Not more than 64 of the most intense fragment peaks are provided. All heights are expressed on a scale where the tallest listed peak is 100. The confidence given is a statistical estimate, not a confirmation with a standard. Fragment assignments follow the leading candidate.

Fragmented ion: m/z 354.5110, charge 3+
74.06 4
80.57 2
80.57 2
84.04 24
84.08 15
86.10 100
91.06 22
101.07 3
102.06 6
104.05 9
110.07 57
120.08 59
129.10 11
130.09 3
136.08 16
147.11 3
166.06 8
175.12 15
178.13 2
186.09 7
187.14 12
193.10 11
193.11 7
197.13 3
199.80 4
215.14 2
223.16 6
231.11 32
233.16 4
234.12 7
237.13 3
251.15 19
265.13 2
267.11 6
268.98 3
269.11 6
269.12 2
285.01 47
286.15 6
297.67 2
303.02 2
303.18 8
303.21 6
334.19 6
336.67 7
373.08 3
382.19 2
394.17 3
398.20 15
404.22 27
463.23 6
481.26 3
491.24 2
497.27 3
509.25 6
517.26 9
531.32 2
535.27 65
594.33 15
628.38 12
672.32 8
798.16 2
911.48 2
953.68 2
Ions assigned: {"imm(T)": 74.06, "imm(E-H2O)": 84.04, "imm(L/I)": 86.10, "imm(Q)": 101.07, "a1": 102.06, "imm(M)": 104.05, "imm(H)": 110.07, "imm(F)": 120.08, "y1": 175.12, "internal LH-CO": 223.16, "internal LH": 251.15, "internal HM": 269.11, "y2-NH3": 286.15, "y2": 303.18, "y5(2+)": 336.67, "internal LHM": 382.19, "y3": 404.22, "b4-H2O": 509.25, "y4-H2O": 517.26, "y4": 535.27, "y5": 672.32}
ID: EFLHMTQR
Confidence in the match: very strong, 99%
Other contenders: -
Molecular formula: C46H72N14O13S
Calculated mass: 1060.5124 Da
Precursor error: -1.2 ppm
Explained intensity: 58%
Bond coverage: 5 of 7
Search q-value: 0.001
From protein: Large ribosomal subunit protein eL38 (A0A5K4FC25)
Residues: 10-17
Residues whose order the peaks leave open: E1-L3

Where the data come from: The biological material was derived from Schistosoma mansoni. Sample conditions: material: esophageal fragment; time: adult, 45 days after mouse infection. Protease: trypsin.